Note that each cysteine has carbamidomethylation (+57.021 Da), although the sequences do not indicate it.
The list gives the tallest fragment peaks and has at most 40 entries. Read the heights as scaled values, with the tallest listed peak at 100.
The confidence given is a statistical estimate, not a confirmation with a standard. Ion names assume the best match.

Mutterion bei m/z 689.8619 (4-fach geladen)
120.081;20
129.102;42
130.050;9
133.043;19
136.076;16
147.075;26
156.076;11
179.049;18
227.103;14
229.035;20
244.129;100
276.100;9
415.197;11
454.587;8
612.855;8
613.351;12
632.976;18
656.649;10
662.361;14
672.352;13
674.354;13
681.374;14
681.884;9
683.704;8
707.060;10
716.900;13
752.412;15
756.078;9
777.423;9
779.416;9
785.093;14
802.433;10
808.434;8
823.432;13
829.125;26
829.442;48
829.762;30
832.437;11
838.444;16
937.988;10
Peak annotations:
120.081 → Imm-F
130.050 → y1-17
133.043 → Imm-C(cam)
147.075 → y1
227.103 → y2-17
244.129 → y2
454.587 → b13^3
612.855 → b12^2
613.351 → b12^2+i
681.374 → b13^2
707.060 → b21^3
716.900 → b14^2
752.412 → b15^2
756.078 → b22^3
779.416 → b16-17^2
785.093 → b23^3
838.444 → b24^3
What it could be:
- KLELQGVKGGVDHAAAFGRIAFSCPQ 0.90
Calculated monoisotopic mass: 2755.4228 Da | Explained intensity: 46% | Neutral mass: 2755.418 Da

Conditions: The material is from Homo sapiens. The sample: material: frontal cortex; clinical group: Alzheimer's disease. The protease here was Lys-N. Mass spectrometer: Orbitrap Eclipse. Fragmentation method: HCD.